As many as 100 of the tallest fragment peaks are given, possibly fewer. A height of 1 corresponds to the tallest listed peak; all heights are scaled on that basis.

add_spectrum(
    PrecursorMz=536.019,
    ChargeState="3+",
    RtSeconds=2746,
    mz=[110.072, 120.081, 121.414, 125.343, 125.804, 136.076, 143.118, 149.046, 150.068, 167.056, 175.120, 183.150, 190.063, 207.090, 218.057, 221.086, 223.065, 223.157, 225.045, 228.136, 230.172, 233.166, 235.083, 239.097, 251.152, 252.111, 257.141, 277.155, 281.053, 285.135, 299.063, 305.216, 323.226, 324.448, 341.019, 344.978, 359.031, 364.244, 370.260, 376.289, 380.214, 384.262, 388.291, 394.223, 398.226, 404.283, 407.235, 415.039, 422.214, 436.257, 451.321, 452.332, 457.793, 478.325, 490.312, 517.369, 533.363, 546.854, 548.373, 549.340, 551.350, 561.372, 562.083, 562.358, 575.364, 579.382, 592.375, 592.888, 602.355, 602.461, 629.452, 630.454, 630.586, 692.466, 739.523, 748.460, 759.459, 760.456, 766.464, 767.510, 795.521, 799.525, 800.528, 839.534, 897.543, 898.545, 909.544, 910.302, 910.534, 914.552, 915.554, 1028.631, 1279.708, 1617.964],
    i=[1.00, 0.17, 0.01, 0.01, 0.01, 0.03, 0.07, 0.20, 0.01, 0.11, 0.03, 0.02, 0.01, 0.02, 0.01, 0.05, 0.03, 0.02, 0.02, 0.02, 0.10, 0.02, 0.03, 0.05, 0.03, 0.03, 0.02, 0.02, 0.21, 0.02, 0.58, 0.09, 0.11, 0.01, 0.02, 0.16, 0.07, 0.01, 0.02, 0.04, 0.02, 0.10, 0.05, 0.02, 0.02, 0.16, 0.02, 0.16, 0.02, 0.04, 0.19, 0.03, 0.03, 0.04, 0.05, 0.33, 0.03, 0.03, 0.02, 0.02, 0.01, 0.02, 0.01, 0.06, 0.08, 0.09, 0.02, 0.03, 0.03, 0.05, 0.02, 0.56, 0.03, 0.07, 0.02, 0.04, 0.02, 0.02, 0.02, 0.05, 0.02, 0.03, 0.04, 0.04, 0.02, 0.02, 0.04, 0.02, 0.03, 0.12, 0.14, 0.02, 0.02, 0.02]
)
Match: (+304.21)-VLLHFIQK(+304.21)
Confidence: 99%
Other candidates: none
Bond coverage: 7 of 7
Protein match: Prostamide/prostaglandin F synthase (Prxl2b, Q9DB60)
Order not shown by the fragments: none
Peaks accounted for:
ion	m/z
imm. H	110.072
imm. F	120.081
internal LH-CO	223.157
internal LH	251.152
internal HF-CO	257.141
internal HF	285.135
tag ion	305.216
a1	376.289
b4^2	384.262
b1	404.283
y1	451.321
b5^2	457.793
b2	517.369
y2-H2O	561.372
y2-NH3	562.358
y2	579.382
a3	602.461
b3	630.454
y3	692.466
a4	739.523
b4	767.510
y4	839.534

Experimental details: Taxon: Mus musculus. The sample: material: medial prefrontal cortex. Digestion: trypsin. Spectra were acquired on Orbitrap Fusion Lumos.